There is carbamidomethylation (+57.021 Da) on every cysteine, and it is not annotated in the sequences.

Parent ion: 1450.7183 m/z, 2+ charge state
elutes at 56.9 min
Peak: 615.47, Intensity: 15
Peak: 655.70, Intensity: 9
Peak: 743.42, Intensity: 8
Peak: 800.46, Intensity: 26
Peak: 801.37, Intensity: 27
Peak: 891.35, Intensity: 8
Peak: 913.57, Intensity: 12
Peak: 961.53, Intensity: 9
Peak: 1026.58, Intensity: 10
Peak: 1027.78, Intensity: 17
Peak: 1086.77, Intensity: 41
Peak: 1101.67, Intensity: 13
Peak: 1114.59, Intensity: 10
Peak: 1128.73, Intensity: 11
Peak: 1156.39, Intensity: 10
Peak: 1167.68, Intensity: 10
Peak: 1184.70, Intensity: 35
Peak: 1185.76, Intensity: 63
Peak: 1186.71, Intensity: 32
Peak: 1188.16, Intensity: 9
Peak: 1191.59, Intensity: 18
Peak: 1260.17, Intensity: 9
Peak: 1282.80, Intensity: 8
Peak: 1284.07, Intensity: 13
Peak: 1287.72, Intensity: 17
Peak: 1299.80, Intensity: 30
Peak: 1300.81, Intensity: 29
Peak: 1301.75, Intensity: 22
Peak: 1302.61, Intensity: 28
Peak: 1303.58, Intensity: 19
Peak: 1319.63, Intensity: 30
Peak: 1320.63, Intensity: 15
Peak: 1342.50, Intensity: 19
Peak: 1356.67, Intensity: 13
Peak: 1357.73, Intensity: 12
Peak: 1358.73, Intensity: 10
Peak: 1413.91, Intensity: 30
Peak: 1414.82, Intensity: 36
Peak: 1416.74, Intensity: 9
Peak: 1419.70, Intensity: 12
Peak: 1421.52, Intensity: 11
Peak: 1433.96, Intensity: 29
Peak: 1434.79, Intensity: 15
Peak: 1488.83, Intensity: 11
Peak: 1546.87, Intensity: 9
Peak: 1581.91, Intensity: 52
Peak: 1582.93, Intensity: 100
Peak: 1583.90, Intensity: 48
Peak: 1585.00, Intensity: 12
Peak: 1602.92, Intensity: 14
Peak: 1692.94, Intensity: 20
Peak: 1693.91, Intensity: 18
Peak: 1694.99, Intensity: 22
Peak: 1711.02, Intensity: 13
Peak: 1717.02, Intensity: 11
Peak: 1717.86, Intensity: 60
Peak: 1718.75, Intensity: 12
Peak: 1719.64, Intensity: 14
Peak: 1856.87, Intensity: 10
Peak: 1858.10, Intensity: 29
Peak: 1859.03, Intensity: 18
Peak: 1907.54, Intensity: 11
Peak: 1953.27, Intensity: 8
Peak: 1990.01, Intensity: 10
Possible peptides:
  LSTQVGANCLM(+15.99)QPAGGN(+0.98)GTLLGGASGVAPGK - 75%
Assigned peaks:
Peak: 615.47, Intensity: 15 "y7"
Peak: 655.70, Intensity: 9 "n/a"
Peak: 743.42, Intensity: 8 "y9"
Peak: 800.46, Intensity: 26 "y10"
Peak: 801.37, Intensity: 27 "n/a"
Peak: 891.35, Intensity: 8 "n/a"
Peak: 913.57, Intensity: 12 "y11"
Peak: 961.53, Intensity: 9 "n/a"
Peak: 1026.58, Intensity: 10 "b10-H2O or y12"
Peak: 1027.78, Intensity: 17 "n/a"
Peak: 1086.77, Intensity: 41 "n/a"
Peak: 1101.67, Intensity: 13 "n/a"
Peak: 1114.59, Intensity: 10 "n/a"
Peak: 1128.73, Intensity: 11 "n/a"
Peak: 1156.39, Intensity: 10 "n/a"
Peak: 1167.68, Intensity: 10 "y14-NH3"
Peak: 1184.70, Intensity: 35 "y14"
Peak: 1185.76, Intensity: 63 "n/a"
Peak: 1186.71, Intensity: 32 "n/a"
Peak: 1188.16, Intensity: 9 "n/a"
Peak: 1191.59, Intensity: 18 "b11"
Peak: 1260.17, Intensity: 9 "n/a"
Peak: 1282.80, Intensity: 8 "y15-NH3"
Peak: 1284.07, Intensity: 13 "n/a"
Peak: 1287.72, Intensity: 17 "n/a"
Peak: 1299.80, Intensity: 30 "y15"
Peak: 1300.81, Intensity: 29 "y15 iso1"
Peak: 1301.75, Intensity: 22 "n/a"
Peak: 1302.61, Intensity: 28 "b12-NH3"
Peak: 1303.58, Intensity: 19 "b12-NH3 iso1"
Peak: 1319.63, Intensity: 30 "b12"
Peak: 1320.63, Intensity: 15 "b12 iso1"
Peak: 1342.50, Intensity: 19 "n/a"
Peak: 1356.67, Intensity: 13 "y16"
Peak: 1357.73, Intensity: 12 "y16 iso1"
Peak: 1358.73, Intensity: 10 "n/a"
Peak: 1413.91, Intensity: 30 "y17"
Peak: 1414.82, Intensity: 36 "n/a"
Peak: 1416.74, Intensity: 9 "b13"
Peak: 1419.70, Intensity: 12 "n/a"
Peak: 1421.52, Intensity: 11 "n/a"
Peak: 1433.96, Intensity: 29 "n/a"
Peak: 1434.79, Intensity: 15 "n/a"
Peak: 1488.83, Intensity: 11 "n/a"
Peak: 1546.87, Intensity: 9 "n/a"
Peak: 1581.91, Intensity: 52 "y19"
Peak: 1582.93, Intensity: 100 "n/a"
Peak: 1583.90, Intensity: 48 "n/a"
Peak: 1585.00, Intensity: 12 "n/a"
Peak: 1602.92, Intensity: 14 "n/a"
Peak: 1692.94, Intensity: 20 "y20-NH3"
Peak: 1693.91, Intensity: 18 "y20-NH3 iso1"
Peak: 1694.99, Intensity: 22 "n/a"
Peak: 1711.02, Intensity: 13 "n/a"
Peak: 1717.02, Intensity: 11 "n/a"
Peak: 1717.86, Intensity: 60 "n/a"
Peak: 1718.75, Intensity: 12 "n/a"
Peak: 1719.64, Intensity: 14 "n/a"
Peak: 1856.87, Intensity: 10 "y21 or b19-H2O"
Peak: 1858.10, Intensity: 29 "n/a"
Peak: 1859.03, Intensity: 18 "n/a"
Peak: 1907.54, Intensity: 11 "n/a"
Peak: 1953.27, Intensity: 8 "n/a"
Peak: 1990.01, Intensity: 10 "n/a"

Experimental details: Origin (species): Cutibacterium granulosum DSM 20700. For digestion, trypsin was used. Instrument and fragmentation method: Orbitrap Fusion Lumos, CID. The fragment scans are low resolution (about ±0.5 m/z).